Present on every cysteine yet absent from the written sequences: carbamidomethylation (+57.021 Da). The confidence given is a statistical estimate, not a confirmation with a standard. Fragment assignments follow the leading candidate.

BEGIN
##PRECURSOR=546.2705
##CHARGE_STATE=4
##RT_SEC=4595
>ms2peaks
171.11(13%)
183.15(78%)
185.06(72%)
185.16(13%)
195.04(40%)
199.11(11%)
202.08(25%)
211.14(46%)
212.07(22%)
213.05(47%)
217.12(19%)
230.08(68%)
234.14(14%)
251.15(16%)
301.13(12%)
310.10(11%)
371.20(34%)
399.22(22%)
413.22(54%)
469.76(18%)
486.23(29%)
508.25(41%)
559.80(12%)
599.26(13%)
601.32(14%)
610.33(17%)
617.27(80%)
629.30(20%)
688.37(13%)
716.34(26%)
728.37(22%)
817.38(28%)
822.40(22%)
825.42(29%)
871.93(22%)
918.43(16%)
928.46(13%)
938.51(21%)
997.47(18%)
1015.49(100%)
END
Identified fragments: y2 +SK (234.14), y3 +H (371.20), y4 +D (486.23), y5 +M (617.27), y6 +V (716.34), y7 +T (817.38), y8 +T (918.43), y9 +P (1015.49), y9(2+) (508.25), y14(2+) (822.40), y15(2+) +V (871.93), b2 +DN (230.08), y2-NH3 (217.12), y5-H2O (599.26), y9-H2O (997.47), b2-H2O (212.07), b2-NH3 (213.05), b3-NH3 (310.10), a2 (202.08), PT-CO internal (171.11), PL-CO internal (183.15), PT internal (199.11), PL internal (211.14), HL internal (251.15), PLVNYT internal (688.37)
What it could be:
- DNPLVNYTHLPTTVMDHSK - 99%
Mass error: +0.2 ppm
Matched intensity: 68%
Bond coverage: 11 of 18

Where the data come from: Sample species: Homo sapiens. The sample: material: colon mucosal biopsy (sigmoid colon); clinical group: healthy; treatment: snap frozen; time: 0 min before stabilization; method: label-free nanoLC-MS/MS, Q Exactive Plus, positive HCD. Digestion enzyme: trypsin. Tandem mass spectra were obtained by HCD.